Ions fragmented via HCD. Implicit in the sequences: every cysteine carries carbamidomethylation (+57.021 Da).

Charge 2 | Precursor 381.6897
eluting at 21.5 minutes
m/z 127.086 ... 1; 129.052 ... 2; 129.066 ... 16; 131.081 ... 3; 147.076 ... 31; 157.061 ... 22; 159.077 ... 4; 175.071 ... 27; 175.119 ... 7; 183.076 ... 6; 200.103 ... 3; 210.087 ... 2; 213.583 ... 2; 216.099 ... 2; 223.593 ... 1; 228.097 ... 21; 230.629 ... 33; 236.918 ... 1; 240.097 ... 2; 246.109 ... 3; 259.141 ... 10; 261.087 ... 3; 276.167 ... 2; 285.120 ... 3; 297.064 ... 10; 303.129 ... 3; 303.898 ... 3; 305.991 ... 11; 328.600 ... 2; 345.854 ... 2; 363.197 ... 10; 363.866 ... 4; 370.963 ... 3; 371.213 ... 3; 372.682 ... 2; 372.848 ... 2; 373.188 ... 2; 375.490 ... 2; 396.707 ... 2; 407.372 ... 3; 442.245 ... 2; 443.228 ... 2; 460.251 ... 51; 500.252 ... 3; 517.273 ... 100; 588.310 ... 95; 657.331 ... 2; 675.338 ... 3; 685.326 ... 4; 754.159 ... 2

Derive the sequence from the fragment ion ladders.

Precursor: m/z 381.6897; charge: 2+; neutral mass: 761.365 Da.

y series, reading in from the C-terminus, initial value water plus a proton (19.018):
y1 175.119: +156.101 = R
y2 276.167: +101.048 = T
y3 363.197: +87.030 = S
y4 460.251: +97.054 = P
y5 517.273: +57.022 = G
y6 588.310: +71.037 = A
y7 675.338: +87.028 = S
The last y ion falls 87.03 short of MH+, which corresponds to S

b series read N-terminus first; origin at a proton (1.007):
b2 175.071: +174.064 = tentatively S + S
b3 246.109: +71.038 = A
b4 303.129: +57.020 = G

The sequence assigned to this spectrum is SSAGPSTR, and its computed mass is 761.367 Da.

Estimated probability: 99%
Interpreted peaks: y5 517.27 | y6 588.31 | y4 460.25 | y4++ 230.63 | a2 147.08 | b2 175.07 | b2-H2O 157.06 | b3-H2O 228.10 | internal-AG 129.07 | y5++ 259.14 | y3 363.20 | y1 175.12 | internal-SA 159.08 | internal-SA-CO 131.08 | b4-H2O 285.12 | b3 246.11 | y7 675.34 | b4 303.13 | y4-NH3 443.23 | prec-H2O++ 372.68 | y4-H2O 442.25 | y7-H2O 657.33 | internal-SAG 216.10 | y2 276.17